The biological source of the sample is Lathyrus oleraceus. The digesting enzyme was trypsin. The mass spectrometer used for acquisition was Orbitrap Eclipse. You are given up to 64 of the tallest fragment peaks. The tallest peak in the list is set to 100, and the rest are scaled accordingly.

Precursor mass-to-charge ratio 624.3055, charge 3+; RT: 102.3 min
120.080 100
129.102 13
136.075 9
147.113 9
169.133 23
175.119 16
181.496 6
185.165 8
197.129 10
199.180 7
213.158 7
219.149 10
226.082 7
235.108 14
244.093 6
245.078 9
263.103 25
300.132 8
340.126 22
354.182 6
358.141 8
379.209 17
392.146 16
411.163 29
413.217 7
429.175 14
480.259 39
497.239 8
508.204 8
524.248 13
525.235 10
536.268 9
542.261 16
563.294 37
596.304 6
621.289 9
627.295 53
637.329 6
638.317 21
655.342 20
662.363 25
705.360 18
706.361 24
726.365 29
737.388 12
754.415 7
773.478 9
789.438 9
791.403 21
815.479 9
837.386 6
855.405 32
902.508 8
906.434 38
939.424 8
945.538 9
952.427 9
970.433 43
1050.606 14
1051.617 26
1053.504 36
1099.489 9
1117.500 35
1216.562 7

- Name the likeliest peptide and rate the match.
  ENNALLVFDEVM(ox)TGFR
Match confidence: secure

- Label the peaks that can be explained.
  {"imm F": 120.080, "y_1": 175.119, "int LV-CO": 185.165, "int LV": 213.158, "b_2-H2O": 226.082, "int FD-CO": 235.108, "b_2": 244.093, "int DE": 245.078, "int FD": 263.103, "int NNA": 300.132, "b_3-H2O": 340.126, "b_3": 358.141, "y_3": 379.209, "int FDE": 392.146, "b_4-H2O": 411.163, "int NNAL": 413.217, "b_4": 429.175, "y_4": 480.259, "b_5-H2O": 524.248, "b_5-NH3": 525.235, "b_5": 542.261, "y_5-CH4SO": 563.294, "y_5": 627.295, "b_6-H2O": 637.329, "b_6-NH3": 638.317, "b_6": 655.342, "y_6-CH4SO": 662.363, "y_6": 726.365, "b_7-NH3": 737.388, "b_7": 754.415, "y_7-CH4SO": 791.403, "y_7-H2O": 837.386, "y_7": 855.405, "y_8-CH4SO": 906.434, "y_8-H2O": 952.427, "y_8": 970.433, "y_9-CH4SO": 1053.504, "y_9-H2O": 1099.489, "y_9": 1117.500, "y_10": 1216.562}